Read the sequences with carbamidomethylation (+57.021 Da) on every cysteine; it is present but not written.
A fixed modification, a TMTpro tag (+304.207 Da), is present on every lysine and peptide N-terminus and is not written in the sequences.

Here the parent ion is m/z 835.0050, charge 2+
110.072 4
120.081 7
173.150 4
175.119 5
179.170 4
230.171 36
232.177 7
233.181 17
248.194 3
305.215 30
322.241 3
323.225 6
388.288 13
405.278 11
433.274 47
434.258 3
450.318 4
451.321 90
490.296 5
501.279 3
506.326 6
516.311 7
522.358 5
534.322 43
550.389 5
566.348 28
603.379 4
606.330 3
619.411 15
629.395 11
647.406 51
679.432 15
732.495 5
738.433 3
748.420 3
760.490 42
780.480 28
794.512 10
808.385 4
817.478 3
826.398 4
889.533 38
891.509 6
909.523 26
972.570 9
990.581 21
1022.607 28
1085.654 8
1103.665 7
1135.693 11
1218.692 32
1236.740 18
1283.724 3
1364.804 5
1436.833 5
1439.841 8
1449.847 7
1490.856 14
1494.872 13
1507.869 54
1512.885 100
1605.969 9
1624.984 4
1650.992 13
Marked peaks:
451.321: y1
566.348: y2
679.432: y3
780.480: y4
909.523: y5
1022.607: y6
1135.693: y7
1236.740: y8
433.274: b1
534.322: b2
647.406: b3
760.490: b4
889.533: b5
990.581: b6
1103.665: b7
1218.692: b8
891.509: y5-H2O
516.311: b2-H2O
629.395: b3-H2O
972.570: b6-H2O
1085.654: b7-H2O
405.278: a1
506.326: a2
619.411: a3
732.495: a4
305.215: tag ion
Interpretation: QTIIETLDK [99%]
PTMs: only the fixed ones
Precursor mass error: -0.0 ppm
Bond coverage: 8 of 8
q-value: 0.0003
Organism: Python bivittatus

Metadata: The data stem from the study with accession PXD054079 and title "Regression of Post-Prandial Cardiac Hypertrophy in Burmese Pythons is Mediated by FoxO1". The sample derives from Python bivittatus. Sample details: material: heart ventricle tissue; mixed: pooled feeding timepoints (TMT multiplex). Proteolytic enzyme: trypsin. Acquisition instrument: Q Exactive HF-X. The peak lists were processed by MaxQuant, which moves fragments of known charge to their 1+ m/z.